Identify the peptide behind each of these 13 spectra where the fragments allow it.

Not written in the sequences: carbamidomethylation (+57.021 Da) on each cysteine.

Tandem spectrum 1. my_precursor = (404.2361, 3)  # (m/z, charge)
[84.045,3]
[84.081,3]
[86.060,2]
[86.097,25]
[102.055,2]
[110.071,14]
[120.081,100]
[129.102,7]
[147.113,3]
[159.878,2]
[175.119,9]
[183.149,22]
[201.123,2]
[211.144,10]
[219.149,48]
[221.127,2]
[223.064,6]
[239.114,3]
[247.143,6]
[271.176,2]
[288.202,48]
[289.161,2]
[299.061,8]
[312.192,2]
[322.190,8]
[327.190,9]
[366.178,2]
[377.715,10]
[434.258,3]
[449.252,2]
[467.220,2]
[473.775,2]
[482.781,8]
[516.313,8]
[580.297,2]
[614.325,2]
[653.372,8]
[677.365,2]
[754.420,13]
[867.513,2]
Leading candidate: FVPLTHLDLR - near certain
Matched intensity: 88%
Backbone bonds with an ion: 7 of 9
Peak labels: 120.08 (immonium F), 219.15 (a2), 288.20 (y2), 86.10 (immonium L/I), 183.15 (PL-CO internal), 110.07 (immonium H), 754.42 (y6), 211.14 (PL internal), 377.72 (y6++), 175.12 (y1), 327.19 (y5++), 653.37 (y5), 482.78 (y8++), 322.19 (y8+++), 516.31 (y4), 247.14 (b2), 239.11 (TH internal), 434.26 (y7++), 271.18 (y2-NH3), 366.18 (HLD internal), 449.25 (PLTH internal), 677.37 (PLTHLD internal), 473.78 (y8-H2O++), 312.19 (PLT internal)

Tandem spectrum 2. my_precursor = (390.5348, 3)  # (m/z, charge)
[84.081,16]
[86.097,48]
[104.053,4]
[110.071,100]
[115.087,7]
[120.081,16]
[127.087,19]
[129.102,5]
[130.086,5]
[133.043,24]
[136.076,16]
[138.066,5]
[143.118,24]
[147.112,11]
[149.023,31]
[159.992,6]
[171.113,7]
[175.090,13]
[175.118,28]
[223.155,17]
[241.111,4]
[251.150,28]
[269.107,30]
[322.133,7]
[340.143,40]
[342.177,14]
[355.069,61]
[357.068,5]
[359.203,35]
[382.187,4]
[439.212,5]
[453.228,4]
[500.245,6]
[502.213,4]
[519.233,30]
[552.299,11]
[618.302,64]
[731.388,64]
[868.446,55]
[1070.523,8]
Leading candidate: VAMHLVCPSR - near certain
Matched intensity: 74%
Backbone bonds with an ion: 8 of 9
Peak labels: 110.07 (immonium H), 618.30 (y5), 731.39 (y6), 868.45 (y7), 86.10 (immonium L/I), 340.14 (AMH internal), 359.20 (y3), 269.11 (MH internal), 519.23 (y4), 175.12 (y1), 251.15 (HL internal), 143.12 (a2), 133.04 (immonium C(cam)), 223.16 (HL-CO internal), 342.18 (y3-NH3), 552.30 (b5), 1070.52 (y9), 171.11 (b2), 500.25 (y8++), 439.21 (b4), 104.05 (immonium M), 241.11 (MH-CO internal), 453.23 (AMHL internal), 502.21 (y4-NH3)

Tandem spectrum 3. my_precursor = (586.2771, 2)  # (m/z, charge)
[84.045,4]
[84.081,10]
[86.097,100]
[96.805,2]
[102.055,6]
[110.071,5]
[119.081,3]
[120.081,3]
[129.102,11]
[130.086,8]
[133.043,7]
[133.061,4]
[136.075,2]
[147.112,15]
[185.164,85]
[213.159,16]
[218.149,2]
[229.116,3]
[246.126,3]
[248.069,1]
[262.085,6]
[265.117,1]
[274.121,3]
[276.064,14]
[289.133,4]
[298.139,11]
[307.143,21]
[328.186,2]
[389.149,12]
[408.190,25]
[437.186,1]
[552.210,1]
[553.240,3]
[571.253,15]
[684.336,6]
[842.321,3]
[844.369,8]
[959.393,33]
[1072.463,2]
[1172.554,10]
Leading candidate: VIDCLYTCK - near certain
Matched intensity: 89%
Backbone bonds with an ion: 7 of 8
Peak labels: 86.10 (immonium L/I), 185.16 (a2), 959.39 (y7), 408.19 (y3), 307.14 (y2), 213.16 (b2), 571.25 (y4), 147.11 (y1), 276.06 (DC internal), 389.15 (IDC internal), 129.10 (y1-H2O), 84.08 (immonium K-NH3), 130.09 (y1-NH3), 844.37 (y6), 133.04 (immonium C(cam)), 262.09 (TC internal), 684.34 (y5), 289.13 (y2-H2O), 274.12 (CL internal), 553.24 (y4-H2O), 246.13 (CL-CO internal), 229.12 (ID internal), 328.19 (b3), 136.08 (immonium Y), 437.19 (CLY internal), 552.21 (DCLY internal), 265.12 (YT internal), 248.07 (DC-CO internal)

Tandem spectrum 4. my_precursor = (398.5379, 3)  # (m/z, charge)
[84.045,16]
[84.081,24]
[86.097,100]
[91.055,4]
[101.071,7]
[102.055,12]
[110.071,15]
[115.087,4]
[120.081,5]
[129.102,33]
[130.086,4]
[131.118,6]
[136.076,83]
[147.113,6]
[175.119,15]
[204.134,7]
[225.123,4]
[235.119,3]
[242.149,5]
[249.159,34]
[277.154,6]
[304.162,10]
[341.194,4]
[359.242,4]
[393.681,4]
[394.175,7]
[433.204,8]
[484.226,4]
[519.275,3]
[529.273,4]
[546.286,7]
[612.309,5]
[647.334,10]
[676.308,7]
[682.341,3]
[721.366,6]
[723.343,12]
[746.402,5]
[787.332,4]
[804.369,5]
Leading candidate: LYLQM[Oxidation]STHGK - near certain
Matched intensity: 75%
Backbone bonds with an ion: 7 of 9
Peak labels: 86.10 (immonium L/I), 136.08 (immonium Y), 249.16 (a2), 129.10 (y1-H2O), 84.08 (immonium K-NH3), 84.05 (immonium Q-NH3), 110.07 (immonium H), 204.13 (y2), 676.31 (y6), 394.18 (y7-NH3++), 101.07 (immonium Q), 147.11 (y1), 277.15 (b2), 804.37 (y7), 612.31 (y6-CH4SO), 242.15 (LQ internal), 393.68 (y7-H2O++), 130.09 (y1-NH3), 341.19 (y3), 529.27 (y5), 787.33 (y7-NH3)

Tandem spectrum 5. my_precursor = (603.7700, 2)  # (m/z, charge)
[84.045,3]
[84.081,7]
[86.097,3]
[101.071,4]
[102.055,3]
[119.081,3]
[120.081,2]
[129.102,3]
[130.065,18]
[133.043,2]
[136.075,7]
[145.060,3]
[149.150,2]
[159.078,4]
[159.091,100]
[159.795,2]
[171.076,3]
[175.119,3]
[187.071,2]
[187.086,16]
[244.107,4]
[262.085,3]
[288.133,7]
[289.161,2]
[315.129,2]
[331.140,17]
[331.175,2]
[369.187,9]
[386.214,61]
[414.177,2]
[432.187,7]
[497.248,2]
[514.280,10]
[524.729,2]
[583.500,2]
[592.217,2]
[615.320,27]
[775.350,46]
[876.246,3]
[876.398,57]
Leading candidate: SGWTCTQPGGR - near certain
Matched intensity: 79%
Backbone bonds with an ion: 7 of 10
Peak labels: 159.09 (immonium W), 386.21 (y4), 876.40 (y8), 775.35 (y7), 615.32 (y6), 331.14 (b3), 369.19 (y4-NH3), 432.19 (b4), 288.13 (WT internal), 101.07 (immonium Q), 244.11 (GW internal), 145.06 (b2), 175.12 (y1), 84.05 (immonium Q-NH3), 262.09 (TC internal), 133.04 (immonium C(cam)), 497.25 (y5-NH3), 592.22 (b5), 289.16 (y3), 414.18 (b4-H2O)

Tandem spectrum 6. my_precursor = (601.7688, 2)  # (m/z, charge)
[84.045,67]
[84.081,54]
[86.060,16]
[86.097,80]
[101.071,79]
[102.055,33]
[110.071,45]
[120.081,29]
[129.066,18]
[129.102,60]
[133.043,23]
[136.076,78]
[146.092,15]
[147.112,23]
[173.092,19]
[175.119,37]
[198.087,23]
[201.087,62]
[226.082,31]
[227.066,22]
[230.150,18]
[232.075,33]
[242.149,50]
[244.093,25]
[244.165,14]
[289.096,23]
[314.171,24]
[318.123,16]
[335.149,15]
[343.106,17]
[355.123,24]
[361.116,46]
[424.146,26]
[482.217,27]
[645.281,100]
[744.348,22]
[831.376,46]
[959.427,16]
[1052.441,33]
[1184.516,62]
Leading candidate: QDQSVYFCR - near certain
Matched intensity: 44%
Backbone bonds with an ion: 7 of 8
Peak labels: 645.28 (y4), 101.07 (a1), 136.08 (immonium Y), 84.05 (immonium Q-NH3), 831.38 (y6), 175.12 (y1), 226.08 (b2-H2O), 120.08 (immonium F), 482.22 (y3), 244.09 (b2), 355.12 (b3-NH3), 133.04 (immonium C(cam)), 227.07 (b2-NH3), 744.35 (y5), 318.12 (y2-NH3), 335.15 (y2)

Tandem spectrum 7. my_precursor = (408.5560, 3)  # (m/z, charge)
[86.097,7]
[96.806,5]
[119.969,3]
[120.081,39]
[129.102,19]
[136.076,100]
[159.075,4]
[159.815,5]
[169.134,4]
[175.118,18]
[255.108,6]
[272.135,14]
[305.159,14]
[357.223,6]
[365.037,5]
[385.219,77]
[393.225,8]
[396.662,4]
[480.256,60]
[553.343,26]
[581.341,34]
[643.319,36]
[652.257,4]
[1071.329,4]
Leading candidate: DRIPVYSAFR - near certain
Matched intensity: 89%
Backbone bonds with an ion: 6 of 9
Peak labels: 136.08 (immonium Y), 385.22 (b3), 480.26 (y4), 120.08 (immonium F), 643.32 (y5), 581.34 (b5), 553.34 (a5), 175.12 (y1), 272.14 (b2), 305.16 (y2-NH3), 393.23 (y3), 86.10 (immonium L/I), 255.11 (b2-NH3), 357.22 (a3), 159.08 (SA internal)

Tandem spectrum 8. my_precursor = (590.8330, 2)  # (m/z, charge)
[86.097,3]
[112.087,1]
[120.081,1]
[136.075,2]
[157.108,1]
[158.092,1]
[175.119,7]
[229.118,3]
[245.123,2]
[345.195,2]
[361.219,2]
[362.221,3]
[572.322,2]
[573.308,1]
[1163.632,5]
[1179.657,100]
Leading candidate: RFNALQYLR - toss-up
Peak labels: 175.12 (y1), 86.10 (immonium L/I), 136.08 (immonium Y), 158.09 (y1-NH3), 112.09 (immonium R-NH3), 120.08 (immonium F), 157.11 (y1-H2O)

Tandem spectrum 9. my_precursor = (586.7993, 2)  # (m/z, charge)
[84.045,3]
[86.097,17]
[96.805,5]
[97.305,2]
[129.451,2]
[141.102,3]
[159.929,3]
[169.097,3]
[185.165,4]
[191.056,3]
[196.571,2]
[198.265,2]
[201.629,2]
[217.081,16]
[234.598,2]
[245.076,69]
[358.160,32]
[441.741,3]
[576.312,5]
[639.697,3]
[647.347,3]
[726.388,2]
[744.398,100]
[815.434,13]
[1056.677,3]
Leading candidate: DELAPAGTGVSR - very likely
Matched intensity: 88%
Backbone bonds with an ion: 5 of 11
Peak labels: 744.40 (y8), 245.08 (b2), 358.16 (b3), 86.10 (immonium L/I), 217.08 (a2), 815.43 (y9), 576.31 (y6), 84.05 (immonium E-H2O), 647.35 (y7), 141.10 (AP-CO internal), 169.10 (AP internal), 726.39 (y8-H2O)

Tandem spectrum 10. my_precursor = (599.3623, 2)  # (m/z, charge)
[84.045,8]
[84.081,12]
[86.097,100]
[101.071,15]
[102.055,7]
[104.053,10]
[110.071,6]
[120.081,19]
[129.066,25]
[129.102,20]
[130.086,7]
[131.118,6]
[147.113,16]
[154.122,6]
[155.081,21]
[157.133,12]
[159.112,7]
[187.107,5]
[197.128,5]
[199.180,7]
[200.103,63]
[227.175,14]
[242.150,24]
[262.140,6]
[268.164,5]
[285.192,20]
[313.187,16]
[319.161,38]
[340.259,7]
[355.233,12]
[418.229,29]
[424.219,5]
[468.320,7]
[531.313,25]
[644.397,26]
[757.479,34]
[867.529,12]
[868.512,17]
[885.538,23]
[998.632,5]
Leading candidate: AGALQLLLVGDK - near certain
Matched intensity: 84%
Backbone bonds with an ion: 10 of 11
Peak labels: 86.10 (immonium L/I), 200.10 (b3), 319.16 (y3), 757.48 (y7), 418.23 (y4), 644.40 (y6), 531.31 (y5), 129.07 (b2), 242.15 (LQ internal), 885.54 (y8), 285.19 (a4), 129.10 (y1-H2O), 868.51 (y8-NH3), 147.11 (y1), 313.19 (b4), 101.07 (a2), 227.18 (LL internal), 84.08 (immonium K-NH3), 355.23 (LQL internal), 867.53 (y8-H2O), 84.05 (immonium Q-NH3), 340.26 (LLL internal), 199.18 (LL-CO internal), 468.32 (LQLL internal), 130.09 (y1-NH3), 262.14 (y2), 998.63 (y9), 424.22 (b5-NH3)

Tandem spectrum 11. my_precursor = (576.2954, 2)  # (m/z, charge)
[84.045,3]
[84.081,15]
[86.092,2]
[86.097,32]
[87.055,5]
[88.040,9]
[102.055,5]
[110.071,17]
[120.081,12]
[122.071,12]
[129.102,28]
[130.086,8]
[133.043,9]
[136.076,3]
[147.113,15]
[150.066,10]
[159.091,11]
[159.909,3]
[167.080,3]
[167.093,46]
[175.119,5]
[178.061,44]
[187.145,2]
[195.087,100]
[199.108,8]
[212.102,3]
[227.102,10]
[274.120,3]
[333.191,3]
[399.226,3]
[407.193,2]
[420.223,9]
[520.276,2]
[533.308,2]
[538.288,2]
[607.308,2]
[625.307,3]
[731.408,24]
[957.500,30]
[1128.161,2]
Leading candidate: GHPEPTISWK - near certain
Matched intensity: 74%
Backbone bonds with an ion: 6 of 9
Peak labels: 195.09 (b2), 167.09 (a2), 86.10 (immonium L/I), 957.50 (y8), 129.10 (y1-H2O), 731.41 (y6), 110.07 (immonium H), 147.11 (y1), 84.08 (immonium K-NH3), 159.09 (immonium W), 227.10 (PE internal), 420.22 (y3), 199.11 (PT internal), 130.09 (y1-NH3), 102.06 (immonium E), 333.19 (y2), 84.05 (immonium E-H2O), 274.12 (SW internal), 399.23 (PTIS internal), 533.31 (y4), 538.29 (PEPTI internal)

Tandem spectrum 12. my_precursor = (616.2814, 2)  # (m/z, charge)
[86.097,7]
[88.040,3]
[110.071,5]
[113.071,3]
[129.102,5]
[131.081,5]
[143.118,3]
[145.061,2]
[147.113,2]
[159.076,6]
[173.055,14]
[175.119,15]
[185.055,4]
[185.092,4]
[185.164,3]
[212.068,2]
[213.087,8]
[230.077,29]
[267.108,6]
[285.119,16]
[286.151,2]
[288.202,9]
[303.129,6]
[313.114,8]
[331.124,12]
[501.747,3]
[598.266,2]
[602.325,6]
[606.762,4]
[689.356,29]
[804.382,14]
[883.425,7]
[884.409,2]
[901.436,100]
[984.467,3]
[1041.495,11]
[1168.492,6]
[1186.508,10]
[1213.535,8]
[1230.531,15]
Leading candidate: DGGTPDSGQELR - near certain
Matched intensity: 77%
Backbone bonds with an ion: 8 of 11
Peak labels: 901.44 (y8), 230.08 (b3), 689.36 (y6), 175.12 (y1), 804.38 (y7), 173.06 (b2), 331.12 (b4), 1041.50 (y10-H2O), 288.20 (y2), 313.11 (b4-H2O), 213.09 (PD internal), 86.10 (immonium L/I), 883.43 (y8-H2O), 303.13 (a4), 602.33 (y5), 159.08 (GT internal), 131.08 (GT-CO internal), 185.09 (PD-CO internal), 88.04 (a1), 984.47 (y9-H2O), 501.75 (y9++), 212.07 (b3-H2O), 145.06 (a2), 884.41 (y8-NH3)

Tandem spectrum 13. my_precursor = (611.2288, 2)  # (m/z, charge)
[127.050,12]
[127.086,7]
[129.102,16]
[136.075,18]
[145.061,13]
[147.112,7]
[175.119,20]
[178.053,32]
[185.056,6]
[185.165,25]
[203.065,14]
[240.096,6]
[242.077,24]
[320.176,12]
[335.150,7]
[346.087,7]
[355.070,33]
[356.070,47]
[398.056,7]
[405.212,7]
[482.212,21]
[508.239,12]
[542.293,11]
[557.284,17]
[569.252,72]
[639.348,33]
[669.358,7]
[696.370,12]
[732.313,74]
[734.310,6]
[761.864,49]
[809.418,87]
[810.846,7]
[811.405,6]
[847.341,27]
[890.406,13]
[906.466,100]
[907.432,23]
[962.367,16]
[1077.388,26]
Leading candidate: GSDDDYSFCR - near certain
Matched intensity: 36%
Backbone bonds with an ion: 8 of 9
Peak labels: 732.31 (y5), 569.25 (y4), 847.34 (y6), 1077.39 (y8), 242.08 (b3-H2O), 482.21 (y3), 175.12 (y1), 136.08 (immonium Y), 962.37 (y7), 145.06 (b2), 127.05 (b2-H2O), 335.15 (y2), 346.09 (DDD internal)

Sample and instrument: Sample: Homo sapiens. Proteins were cut into peptides with trypsin. Which instrument? Q Exactive. Fragment m/z values are singly charged equivalents where a charge could be assigned, and as recorded otherwise.